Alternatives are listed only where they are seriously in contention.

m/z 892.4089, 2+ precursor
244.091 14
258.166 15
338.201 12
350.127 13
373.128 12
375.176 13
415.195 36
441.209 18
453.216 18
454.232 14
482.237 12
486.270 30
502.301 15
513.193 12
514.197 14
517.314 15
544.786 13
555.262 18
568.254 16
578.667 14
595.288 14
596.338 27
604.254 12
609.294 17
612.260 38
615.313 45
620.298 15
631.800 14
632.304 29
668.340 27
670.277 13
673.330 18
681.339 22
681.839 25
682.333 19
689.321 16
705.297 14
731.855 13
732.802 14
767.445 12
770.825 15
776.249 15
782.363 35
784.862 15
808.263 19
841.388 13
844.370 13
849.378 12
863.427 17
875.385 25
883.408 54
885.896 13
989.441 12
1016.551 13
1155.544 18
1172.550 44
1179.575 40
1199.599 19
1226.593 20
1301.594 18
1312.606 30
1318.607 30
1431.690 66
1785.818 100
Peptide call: DQEVSASWVDITDYR
P(correct): 90%
Alternatives: none
Mods: none
Formula: C77H114N20O29
Calculated monoisotopic mass: 1782.8061 Da
Precursor mass error: -1.6 ppm
Intensity explained: 15%
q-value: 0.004
Precursor neutral mass: 1782.803 Da
Order taken from the database: D1-Q2, S5-V9, D10-R15
Annotation:
244.091,b2
373.128,b3
612.260,b6-H2O
782.363,y6
863.427,y7-H2O
883.408,precursor-H2O++
1312.606,y11

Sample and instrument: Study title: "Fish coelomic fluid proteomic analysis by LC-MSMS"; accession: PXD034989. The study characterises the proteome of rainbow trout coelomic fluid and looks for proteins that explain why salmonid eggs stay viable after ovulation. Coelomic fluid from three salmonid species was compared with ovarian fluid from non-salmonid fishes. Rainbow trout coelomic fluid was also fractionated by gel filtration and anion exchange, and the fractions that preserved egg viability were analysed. Peptides were produced with trypsin as the protease. Acquisition instrument: timsTOF Pro.